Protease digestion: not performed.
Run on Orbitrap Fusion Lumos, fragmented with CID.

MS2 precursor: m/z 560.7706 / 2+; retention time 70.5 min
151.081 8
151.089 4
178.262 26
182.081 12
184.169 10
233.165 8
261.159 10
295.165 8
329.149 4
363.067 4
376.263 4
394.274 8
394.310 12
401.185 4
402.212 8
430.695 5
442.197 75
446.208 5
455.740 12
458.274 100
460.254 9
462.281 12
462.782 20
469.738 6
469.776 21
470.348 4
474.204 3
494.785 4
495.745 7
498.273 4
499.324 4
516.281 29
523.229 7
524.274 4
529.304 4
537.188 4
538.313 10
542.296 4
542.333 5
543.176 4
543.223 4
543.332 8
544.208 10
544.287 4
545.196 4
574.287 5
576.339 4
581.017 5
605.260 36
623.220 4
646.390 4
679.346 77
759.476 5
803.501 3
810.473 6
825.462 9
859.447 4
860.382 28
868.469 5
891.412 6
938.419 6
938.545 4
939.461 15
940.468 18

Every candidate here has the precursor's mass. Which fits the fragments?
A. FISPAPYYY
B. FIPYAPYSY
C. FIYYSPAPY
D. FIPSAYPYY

D: FIPSAYPYY. Compare the matched b and y ions: 6 for A, 4 for B, 4 for C and 8 for D.

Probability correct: 99%
Fragment annotation: b6 (679.346), y3 (442.197), y4 (605.260), b5 (516.281), y7 (860.382), b8 13C (940.468), b8 (939.461), y1 (182.081), b2 (261.159), a2 (233.165), b5-H2O (498.273)